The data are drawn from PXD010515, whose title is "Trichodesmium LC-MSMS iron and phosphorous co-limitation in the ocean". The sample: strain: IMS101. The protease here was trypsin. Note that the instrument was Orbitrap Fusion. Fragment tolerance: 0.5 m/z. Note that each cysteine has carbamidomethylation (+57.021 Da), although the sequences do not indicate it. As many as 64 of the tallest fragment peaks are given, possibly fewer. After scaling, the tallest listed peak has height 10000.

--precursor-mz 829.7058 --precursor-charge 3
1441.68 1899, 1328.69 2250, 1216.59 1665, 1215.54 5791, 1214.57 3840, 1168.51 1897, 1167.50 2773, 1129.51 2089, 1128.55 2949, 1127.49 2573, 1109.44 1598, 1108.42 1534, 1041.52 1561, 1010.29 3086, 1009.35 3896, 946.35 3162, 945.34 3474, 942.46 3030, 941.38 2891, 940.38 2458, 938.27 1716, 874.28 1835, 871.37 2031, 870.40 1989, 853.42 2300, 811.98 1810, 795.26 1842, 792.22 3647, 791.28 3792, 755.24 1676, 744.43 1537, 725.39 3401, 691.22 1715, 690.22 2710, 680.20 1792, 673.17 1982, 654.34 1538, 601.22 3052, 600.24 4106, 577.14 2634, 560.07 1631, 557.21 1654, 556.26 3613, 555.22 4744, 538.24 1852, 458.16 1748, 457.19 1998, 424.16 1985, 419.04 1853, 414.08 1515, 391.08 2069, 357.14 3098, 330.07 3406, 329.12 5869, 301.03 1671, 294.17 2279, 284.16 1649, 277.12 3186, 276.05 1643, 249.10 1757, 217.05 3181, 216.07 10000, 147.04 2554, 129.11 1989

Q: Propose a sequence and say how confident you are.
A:
* FENADIITDSDSAVAM(+15.99)GNYYFK [99%]

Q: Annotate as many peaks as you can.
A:
555.22,y9++
1009.35,y8
791.28,y6
277.12,b2
1010.29,y8 iso1
690.22,b6
577.14,b5
147.04,y1
294.17,y2
391.08,b3
457.19,y3
129.11,y1-H2O
673.17,b6-NH3
249.10,a2
938.27,y7
276.05,y2-H2O
560.07,b5-NH3
1108.42,y9

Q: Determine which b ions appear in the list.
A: b2, b3, b5 and b6.

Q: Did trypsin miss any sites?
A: None present.